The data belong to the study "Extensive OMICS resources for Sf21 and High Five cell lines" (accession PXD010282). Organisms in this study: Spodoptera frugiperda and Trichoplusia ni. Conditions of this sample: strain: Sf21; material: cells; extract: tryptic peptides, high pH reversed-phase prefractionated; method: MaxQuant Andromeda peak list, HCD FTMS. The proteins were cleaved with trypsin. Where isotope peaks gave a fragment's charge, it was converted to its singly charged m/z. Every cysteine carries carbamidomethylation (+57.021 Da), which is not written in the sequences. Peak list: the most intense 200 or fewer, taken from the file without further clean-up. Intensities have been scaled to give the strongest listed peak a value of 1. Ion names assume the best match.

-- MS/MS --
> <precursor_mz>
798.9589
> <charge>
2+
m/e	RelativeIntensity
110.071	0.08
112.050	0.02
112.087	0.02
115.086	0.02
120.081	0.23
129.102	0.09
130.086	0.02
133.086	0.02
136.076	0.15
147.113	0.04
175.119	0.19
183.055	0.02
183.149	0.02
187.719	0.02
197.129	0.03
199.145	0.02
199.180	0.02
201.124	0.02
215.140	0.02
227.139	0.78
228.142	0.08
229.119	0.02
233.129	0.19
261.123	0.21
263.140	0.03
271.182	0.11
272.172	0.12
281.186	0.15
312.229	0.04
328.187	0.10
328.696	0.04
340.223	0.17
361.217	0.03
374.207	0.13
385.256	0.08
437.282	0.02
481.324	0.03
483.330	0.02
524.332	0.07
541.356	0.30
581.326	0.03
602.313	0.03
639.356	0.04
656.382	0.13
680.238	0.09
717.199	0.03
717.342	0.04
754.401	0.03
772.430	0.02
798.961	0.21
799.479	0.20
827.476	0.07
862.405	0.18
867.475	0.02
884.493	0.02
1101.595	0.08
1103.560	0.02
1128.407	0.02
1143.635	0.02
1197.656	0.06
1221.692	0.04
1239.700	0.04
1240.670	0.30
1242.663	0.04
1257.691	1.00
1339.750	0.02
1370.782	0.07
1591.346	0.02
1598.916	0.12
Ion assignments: 112.087 is imm R-NH3, 136.076 is imm Y, 175.119 is y_1, 199.145 is a_2, 201.124 is int. LD-CO, 227.139 is b_2, 228.142 is b_2 isotope, 229.119 is int. LD, 233.129 is int. PY-CO, 261.123 is int. PY, 272.172 is y_2, 312.229 is a_3, 340.223 is b_3, 374.207 is int. LPY, 437.282 is b_4, 524.332 is y_4-NH3, 541.356 is y_4, 639.356 is y_5-NH3, 656.382 is y_5, 717.342 is int. PYLLDD, 798.961 is precursor++, 867.475 is y_7-NH3, 884.493 is y_7, 1240.670 is y_10-NH3, 1257.691 is y_10, 1370.782 is y_11
Possible sequences: {"(+42.01)-ALLPYLLDDLRPR": 0.98}
Molecular formula: C74H121N19O20 | Calculated mass: 1595.9035 Da | Mass error: -0.2 ppm | Share of listed intensity explained: 65% | Measured neutral mass: 1595.903 Da | Order taken from the database: A1-L2, Y5-L6, L7-D8, L10-R11